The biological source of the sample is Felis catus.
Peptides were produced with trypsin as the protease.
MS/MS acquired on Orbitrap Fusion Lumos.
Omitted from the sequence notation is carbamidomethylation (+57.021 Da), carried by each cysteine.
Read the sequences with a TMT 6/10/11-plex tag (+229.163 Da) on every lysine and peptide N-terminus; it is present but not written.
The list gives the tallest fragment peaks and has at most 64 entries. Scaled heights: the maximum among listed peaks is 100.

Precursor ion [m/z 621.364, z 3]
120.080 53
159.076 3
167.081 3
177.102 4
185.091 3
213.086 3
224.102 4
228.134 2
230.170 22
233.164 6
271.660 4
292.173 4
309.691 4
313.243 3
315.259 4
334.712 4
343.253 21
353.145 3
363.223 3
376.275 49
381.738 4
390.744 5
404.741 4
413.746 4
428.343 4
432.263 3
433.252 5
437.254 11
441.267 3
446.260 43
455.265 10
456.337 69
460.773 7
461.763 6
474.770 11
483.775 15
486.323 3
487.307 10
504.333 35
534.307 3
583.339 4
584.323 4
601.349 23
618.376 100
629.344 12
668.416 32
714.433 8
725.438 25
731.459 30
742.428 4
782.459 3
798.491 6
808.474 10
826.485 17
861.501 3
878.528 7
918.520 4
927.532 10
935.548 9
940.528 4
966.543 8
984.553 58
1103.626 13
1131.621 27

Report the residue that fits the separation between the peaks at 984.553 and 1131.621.
Peak-to-peak difference 147.068; matches phenylalanine (F), residue mass 147.068.

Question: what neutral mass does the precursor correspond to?
The expression (m/z − 1.00728) × 3 evaluates to 1861.070 Da.

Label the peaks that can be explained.
376.275 y1
504.333 y2
618.376 y3
309.691 y3++
731.459 y4
878.528 y5
935.548 y6
343.253 b1
456.337 b2
668.416 b4
725.438 b5
826.485 b6
927.532 b7
984.553 b8
1131.621 b9
486.323 y2-H2O
487.307 y2-NH3
601.349 y3-NH3
714.433 y4-NH3
861.501 y5-NH3
918.520 y6-NH3
808.474 b6-H2O
966.543 b8-H2O
315.259 a1
428.343 a2
798.491 a6
1103.626 a9
159.076 GT internal
185.091 PD-CO internal
213.086 PD internal
228.134 IN internal
120.080 imm(F)
230.170 cleaved tag

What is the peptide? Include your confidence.
LLPDGTTGFINQK
Certainty: 99%

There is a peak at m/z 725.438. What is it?
At m/z 725.438 the ion is b5, which denotes the first 5 residues (LLPDG), charge 1+.

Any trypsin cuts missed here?
Missed cleavages: none.